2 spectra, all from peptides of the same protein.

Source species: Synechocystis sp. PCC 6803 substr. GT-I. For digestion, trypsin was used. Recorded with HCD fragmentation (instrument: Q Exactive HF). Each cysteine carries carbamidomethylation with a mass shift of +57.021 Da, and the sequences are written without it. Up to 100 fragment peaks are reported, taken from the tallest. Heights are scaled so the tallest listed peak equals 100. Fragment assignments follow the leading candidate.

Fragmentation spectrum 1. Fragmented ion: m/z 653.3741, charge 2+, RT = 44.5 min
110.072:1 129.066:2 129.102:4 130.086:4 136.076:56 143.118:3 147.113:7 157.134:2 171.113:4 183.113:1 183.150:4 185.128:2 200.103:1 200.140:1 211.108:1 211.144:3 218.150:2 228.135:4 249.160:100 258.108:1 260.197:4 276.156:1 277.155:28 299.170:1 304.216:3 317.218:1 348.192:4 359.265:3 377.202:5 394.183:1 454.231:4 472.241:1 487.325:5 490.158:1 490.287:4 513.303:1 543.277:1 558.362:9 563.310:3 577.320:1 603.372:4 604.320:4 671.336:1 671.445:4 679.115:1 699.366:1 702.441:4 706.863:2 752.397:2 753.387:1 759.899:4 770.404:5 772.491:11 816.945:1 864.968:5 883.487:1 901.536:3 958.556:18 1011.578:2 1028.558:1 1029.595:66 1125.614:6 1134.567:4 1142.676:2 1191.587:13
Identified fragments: 129.066 (AG internal) | 129.102 (y1-18) | 130.086 (y1-17) | 136.076 (immonium Y) | 147.113 (y1) | 157.134 (IA-28 internal) | 185.128 (IA internal) | 200.103 (AQ internal) | 200.140 (QV-28 internal) | 228.135 (QV internal) | 249.160 (a2) | 258.108 (AGE internal) | 260.197 (y2) | 277.155 (b2) | 299.170 (AQV internal) | 348.192 (b3) | 359.265 (y3) | 487.325 (y4) | 558.362 (y5) | 671.445 (y6) | 772.491 (y7) | 901.536 (y8) | 958.556 (y9) | 1011.578 (y10-18) | 1029.595 (y10) | 1142.676 (y11)
Peptide: YIAGETIAQVIK
Assignment confidence: 99%

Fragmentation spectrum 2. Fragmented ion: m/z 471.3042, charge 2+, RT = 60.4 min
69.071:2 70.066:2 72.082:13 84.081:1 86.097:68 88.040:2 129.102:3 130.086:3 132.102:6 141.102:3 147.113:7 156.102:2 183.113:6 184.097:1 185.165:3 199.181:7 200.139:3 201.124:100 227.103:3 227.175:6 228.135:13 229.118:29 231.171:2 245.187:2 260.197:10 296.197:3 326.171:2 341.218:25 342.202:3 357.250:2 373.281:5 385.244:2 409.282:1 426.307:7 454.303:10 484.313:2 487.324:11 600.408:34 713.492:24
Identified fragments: 84.081 (immonium K-17) | 86.097 (immonium L/I) | 88.040 (a1) | 129.102 (y1-18) | 130.086 (y1-17) | 147.113 (y1) | 199.181 (LI-28 internal) | 200.139 (LN-28 internal) | 201.124 (a2) | 227.175 (LI internal) | 228.135 (LN internal) | 229.118 (b2) | 260.197 (y2) | 341.218 (ILN internal) | 342.202 (b3) | 357.250 (y6(2+)) | 373.281 (y3) | 454.303 (LILN internal) | 487.324 (y4) | 600.408 (y5) | 713.492 (y6)
Peptide: DLILNILK
Assignment confidence: 99%

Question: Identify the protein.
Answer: L-glutamate gamma-semialdehyde dehydrogenase (putA, P74275).

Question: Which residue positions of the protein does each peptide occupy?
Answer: YIAGETIAQVIK (127-138), DLILNILK (257-264).

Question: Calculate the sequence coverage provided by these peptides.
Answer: Residues covered: 20; residues in the protein: 990; coverage: 2%.